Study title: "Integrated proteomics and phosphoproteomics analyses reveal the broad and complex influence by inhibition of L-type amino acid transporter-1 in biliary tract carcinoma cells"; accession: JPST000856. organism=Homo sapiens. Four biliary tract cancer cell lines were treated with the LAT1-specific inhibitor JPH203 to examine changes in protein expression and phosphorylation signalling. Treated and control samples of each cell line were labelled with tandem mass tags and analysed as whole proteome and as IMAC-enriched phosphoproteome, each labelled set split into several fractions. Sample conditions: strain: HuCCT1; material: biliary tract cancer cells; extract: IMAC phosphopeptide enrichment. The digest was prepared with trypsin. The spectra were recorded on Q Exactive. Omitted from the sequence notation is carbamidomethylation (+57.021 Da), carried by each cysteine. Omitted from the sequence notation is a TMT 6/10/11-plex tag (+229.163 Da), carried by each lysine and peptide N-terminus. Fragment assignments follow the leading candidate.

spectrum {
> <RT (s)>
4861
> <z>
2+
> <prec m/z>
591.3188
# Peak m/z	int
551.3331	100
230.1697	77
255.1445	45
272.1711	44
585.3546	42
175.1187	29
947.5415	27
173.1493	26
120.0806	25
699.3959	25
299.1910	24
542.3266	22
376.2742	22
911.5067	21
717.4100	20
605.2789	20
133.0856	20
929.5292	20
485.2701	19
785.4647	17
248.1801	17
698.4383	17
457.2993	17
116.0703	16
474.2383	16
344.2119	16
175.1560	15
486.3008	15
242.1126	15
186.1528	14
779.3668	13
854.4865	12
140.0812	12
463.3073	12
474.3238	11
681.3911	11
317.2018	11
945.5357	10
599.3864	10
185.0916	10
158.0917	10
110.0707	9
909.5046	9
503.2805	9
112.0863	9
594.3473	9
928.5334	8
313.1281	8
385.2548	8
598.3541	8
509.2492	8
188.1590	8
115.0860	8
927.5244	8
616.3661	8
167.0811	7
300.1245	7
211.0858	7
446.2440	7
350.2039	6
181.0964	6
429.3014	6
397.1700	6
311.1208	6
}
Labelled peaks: 175.1187 y1 +R | 272.1711 y2 +P | 385.2548 y3 +I | 486.3008 y4 +T | 599.3864 y5 +I | 785.4647 y6 +W | 397.1700 b1 +S(ph) | 158.0917 y1-NH3 | 255.1445 y2-NH3 | 485.2701 b2-H3PO4 | 598.3541 b3-H3PO4 | 699.3959 b4-H3PO4 | 779.3668 b4-H2O | 542.3266 precursor-H3PO4++ | 112.0863 imm(R-NH3) | 230.1697 intact tag
Assignment: S(ph)WITIPR
ID confidence: 99%
Other possibilities: none
Mods: phosphorylation on S1
Explained intensity: 32%
Backbone bonds with an ion: 6 of 6
Source protein: Centromere protein C (CENPC, Q03188)
Protein positions: 316-322
Neutral mass: 1180.623 Da